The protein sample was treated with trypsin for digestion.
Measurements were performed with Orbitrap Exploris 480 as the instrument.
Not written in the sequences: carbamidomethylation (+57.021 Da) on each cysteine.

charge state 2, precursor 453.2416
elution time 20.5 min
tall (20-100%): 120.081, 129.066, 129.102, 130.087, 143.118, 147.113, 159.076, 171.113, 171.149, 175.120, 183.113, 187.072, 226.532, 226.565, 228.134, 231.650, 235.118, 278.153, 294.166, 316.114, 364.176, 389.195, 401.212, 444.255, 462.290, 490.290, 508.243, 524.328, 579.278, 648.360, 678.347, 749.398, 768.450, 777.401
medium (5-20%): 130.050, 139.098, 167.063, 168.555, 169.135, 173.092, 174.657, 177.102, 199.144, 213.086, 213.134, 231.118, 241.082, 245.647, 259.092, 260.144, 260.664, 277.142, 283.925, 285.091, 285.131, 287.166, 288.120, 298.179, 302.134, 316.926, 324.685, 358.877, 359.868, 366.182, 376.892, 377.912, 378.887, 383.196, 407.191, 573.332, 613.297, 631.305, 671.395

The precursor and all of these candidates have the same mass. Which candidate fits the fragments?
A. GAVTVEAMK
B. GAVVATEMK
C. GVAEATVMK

Choice B (GAVVATEMK).

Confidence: very strong, 99%
Marked peaks:
b(2)	129.066
y(1)-H2O	129.102
y(1)-NH3	130.087
y(1)	147.113
b(3)	228.134
y(2)-H2O	260.144
y(2)	278.153
int. ATE	302.134
y(3)	407.191
y(4)	508.243
y(5)	579.278
y(6)	678.347